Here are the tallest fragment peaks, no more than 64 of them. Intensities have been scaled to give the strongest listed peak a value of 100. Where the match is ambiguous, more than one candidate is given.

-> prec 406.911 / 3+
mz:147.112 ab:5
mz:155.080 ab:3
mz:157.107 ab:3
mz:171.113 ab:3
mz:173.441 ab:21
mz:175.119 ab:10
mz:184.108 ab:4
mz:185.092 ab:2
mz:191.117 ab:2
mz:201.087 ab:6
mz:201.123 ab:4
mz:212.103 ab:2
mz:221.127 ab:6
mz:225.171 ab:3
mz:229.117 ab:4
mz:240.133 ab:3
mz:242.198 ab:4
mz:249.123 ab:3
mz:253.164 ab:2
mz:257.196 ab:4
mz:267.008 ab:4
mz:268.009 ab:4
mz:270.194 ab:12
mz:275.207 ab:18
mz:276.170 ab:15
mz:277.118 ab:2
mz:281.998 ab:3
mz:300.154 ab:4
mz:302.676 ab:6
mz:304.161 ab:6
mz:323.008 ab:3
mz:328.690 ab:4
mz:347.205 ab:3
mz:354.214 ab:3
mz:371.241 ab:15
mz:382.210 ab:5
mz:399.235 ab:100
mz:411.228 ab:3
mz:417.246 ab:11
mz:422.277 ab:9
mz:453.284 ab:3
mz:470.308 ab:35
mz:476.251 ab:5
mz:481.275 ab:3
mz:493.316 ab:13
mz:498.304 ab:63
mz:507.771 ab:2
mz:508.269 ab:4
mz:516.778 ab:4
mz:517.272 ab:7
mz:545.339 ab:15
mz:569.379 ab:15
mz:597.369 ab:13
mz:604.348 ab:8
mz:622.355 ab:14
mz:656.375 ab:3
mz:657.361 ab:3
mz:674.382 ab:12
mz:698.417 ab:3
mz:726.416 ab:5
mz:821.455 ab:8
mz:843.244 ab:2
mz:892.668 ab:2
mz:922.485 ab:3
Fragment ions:
- 147.112: y1
- 191.117: b3-H2O(2+)
- 201.087: int EA
- 201.123: int EV-CO
- 229.117: int EV
- 242.198: a2
- 253.164: b2-NH3
- 257.196: y2-H2O
- 270.194: b2
- 275.207: y2
- 276.170: int FK
- 300.154: int VEA
- 302.676: y5-H2O(2+)
- 371.241: a3
- 382.210: b3-NH3
- 399.235: b3
- 422.277: y3
- 470.308: a4
- 476.251: int EAFK
- 481.275: b4-NH3
- 493.316: y4
- 498.304: b4
- 569.379: a5
- 597.369: b5
- 604.348: y5-H2O
- 622.355: y5
- 698.417: a6
- 726.416: b6
Interpretation: RLEVVEAFKK
Confidence in the match: high
Formula: C56H95N15O15
Calculated mass: 1217.7132 Da
Bonds covered: 8 of 9
From protein: DNA-directed RNA polymerase subunit beta' (rpoC, Q18CF3)
Protein's organism: Clostridioides difficile
Residues the ladder does not order: R1-L2
Looks chimeric with: AVQTFEKLER, 3+, precursor 407.56. Ions: b2 171.113, y1 175.119, y2 304.161, y3 417.246, y4 545.339, y5 674.382, y6 821.455

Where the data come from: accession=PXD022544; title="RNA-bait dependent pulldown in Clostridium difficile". Source organism: Clostridioides difficile 630. RNA-binding proteins of Clostridium difficile strain 630 were captured from cell lysate with biotinylated bait RNAs on streptavidin beads and identified by mass spectrometry. Sample conditions: strain: 630; material: cell lysate; extract: RNA-bait pull-down eluate (streptavidin beads). The proteins underwent trypsin digestion. Instrument: Orbitrap Fusion, HCD.